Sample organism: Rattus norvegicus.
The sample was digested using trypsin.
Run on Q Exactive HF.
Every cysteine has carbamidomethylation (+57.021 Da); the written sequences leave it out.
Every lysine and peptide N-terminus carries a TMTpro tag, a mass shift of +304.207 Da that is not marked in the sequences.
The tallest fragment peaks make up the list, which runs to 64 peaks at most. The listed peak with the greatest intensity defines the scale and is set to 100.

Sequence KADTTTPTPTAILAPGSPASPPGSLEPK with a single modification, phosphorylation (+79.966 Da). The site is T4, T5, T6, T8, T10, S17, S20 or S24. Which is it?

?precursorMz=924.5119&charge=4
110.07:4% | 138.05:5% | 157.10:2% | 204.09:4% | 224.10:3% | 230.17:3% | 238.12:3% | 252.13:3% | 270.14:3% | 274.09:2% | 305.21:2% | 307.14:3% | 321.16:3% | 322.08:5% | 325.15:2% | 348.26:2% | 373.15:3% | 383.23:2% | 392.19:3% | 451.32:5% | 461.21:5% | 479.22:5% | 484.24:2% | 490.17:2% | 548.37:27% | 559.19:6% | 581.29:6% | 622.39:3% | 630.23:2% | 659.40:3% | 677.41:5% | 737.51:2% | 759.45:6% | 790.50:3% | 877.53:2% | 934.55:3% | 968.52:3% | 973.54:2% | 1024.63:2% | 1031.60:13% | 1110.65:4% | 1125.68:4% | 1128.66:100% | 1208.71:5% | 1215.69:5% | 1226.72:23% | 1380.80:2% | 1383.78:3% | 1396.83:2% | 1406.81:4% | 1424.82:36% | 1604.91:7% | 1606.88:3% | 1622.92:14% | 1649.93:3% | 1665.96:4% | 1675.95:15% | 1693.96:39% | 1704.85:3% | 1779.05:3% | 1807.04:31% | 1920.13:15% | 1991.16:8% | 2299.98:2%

The location is S17: KADTTTPTPTAILAPGS[Phospho]PASPPGSLEPK. ion(s): y9 at 1215.69 and y11 at 1383.78 | fits: S17 | does not fit: S20. The modification must be on S17, not on T10, to fit b11 at 1693.96, b12 at 1807.04 and b13 at 1920.13. Ion evidence (y7 at 1031.60, y8 at 1128.66 and y9 at 1215.69) fits S17, not S24.

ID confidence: 99%
Assignments:
| m/z | ion |
|---|---|
| 252.13 | int. PPG |
| 270.14 | int. PTA |
| 305.21 | cleaved tag |
| 322.08 | int. PGS[Phospho] |
| 383.23 | int. PTAI |
| 451.32 | y1 |
| 484.24 | int. PGSLE |
| 490.17 | int. PGS[Phospho]PA |
| 548.37 | y2 |
| 581.29 | int. PPGSLE |
| 659.40 | y3-H2O |
| 677.41 | y3 |
| 737.51 | b1 |
| 790.50 | y4 |
| 877.53 | y5 |
| 934.55 | y6 |
| 1024.63 | b4 |
| 1031.60 | y7 |
| 1110.65 | y8-H2O |
| 1125.68 | b5 |
| 1128.66 | y8 |
| 1208.71 | b6-H2O |
| 1215.69 | y9 |
| 1226.72 | b6 |
| 1383.78 | y11 |
| 1396.83 | a8 |
| 1406.81 | b8-H2O |
| 1424.82 | b8 |
| 1604.91 | b10-H2O |
| 1606.88 | y14-H3PO4 |
| 1622.92 | b10 |
| 1665.96 | a11 |
| 1675.95 | b11-H2O |
| 1693.96 | b11 |
| 1704.85 | y14 |
| 1779.05 | a12 |
| 1807.04 | b12 |
| 1920.13 | b13 |
| 1991.16 | b14 |